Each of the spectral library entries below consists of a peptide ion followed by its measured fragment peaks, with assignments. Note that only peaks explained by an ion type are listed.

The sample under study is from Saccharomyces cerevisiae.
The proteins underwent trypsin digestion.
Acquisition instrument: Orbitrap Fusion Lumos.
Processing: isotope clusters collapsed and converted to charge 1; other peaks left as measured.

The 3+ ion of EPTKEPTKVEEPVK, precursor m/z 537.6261
209.092 136 b2-H2O+
343.234 569 y3+
438.235 208 b4-H2O+
472.277 133 y4+
494.613 160 y13+++
496.775 176 b9-H2O++
567.278 961 b5-H2O+
601.320 479 y5+
700.389 999 y6+
765.378 377 b7-H2O+
828.482 488 y7+
893.474 136 b8-H2O+
1026.584 666 y9+
1137.617 193 y10-H2O+
1155.629 239 y10+
1250.630 526 b11-H2O+
1347.680 383 b12-H2O+
1384.771 371 y12+
1446.748 257 b13-H2O+
Certainty: 0.99